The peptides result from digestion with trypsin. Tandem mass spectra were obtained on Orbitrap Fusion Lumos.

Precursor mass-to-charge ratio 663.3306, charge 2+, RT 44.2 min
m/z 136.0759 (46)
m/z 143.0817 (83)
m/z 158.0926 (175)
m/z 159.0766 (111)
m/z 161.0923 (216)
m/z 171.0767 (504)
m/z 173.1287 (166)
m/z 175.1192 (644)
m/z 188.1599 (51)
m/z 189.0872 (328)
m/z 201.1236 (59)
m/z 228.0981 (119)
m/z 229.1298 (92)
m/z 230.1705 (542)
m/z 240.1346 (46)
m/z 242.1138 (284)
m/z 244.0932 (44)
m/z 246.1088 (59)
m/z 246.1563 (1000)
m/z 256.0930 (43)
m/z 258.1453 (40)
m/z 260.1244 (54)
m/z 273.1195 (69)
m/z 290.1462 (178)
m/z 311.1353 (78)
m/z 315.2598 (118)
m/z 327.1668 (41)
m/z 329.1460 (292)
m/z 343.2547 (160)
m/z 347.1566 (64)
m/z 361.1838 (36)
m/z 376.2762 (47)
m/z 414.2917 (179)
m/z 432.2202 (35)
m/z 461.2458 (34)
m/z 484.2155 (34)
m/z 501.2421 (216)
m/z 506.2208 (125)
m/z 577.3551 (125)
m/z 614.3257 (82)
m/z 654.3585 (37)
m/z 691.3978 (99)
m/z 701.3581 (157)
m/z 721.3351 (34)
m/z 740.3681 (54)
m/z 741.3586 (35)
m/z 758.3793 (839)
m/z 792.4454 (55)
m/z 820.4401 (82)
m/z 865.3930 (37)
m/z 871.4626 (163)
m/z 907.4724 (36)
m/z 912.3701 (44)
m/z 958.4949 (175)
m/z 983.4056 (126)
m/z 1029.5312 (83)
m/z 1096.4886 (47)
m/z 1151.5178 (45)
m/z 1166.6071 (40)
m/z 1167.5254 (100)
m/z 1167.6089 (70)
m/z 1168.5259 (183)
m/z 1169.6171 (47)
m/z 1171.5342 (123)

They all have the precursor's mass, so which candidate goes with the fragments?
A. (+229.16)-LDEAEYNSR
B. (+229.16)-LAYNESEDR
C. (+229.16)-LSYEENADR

Option B: (+229.16)-LAYNESEDR.

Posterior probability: 0.99
Interpreted peaks: {"imm(Y)": 136.0759, "y1-NH3": 158.0926, "y1": 175.1192, "whole tag": 230.1705, "y2-NH3": 273.1195, "y2": 290.1462, "a1": 315.2598, "b1": 343.2547, "b2": 414.2917, "y4": 506.2208, "b3": 577.3551, "b4": 691.3978, "a5": 792.4454, "b5": 820.4401, "b6": 907.4724, "y7": 912.3701, "y8": 983.4056}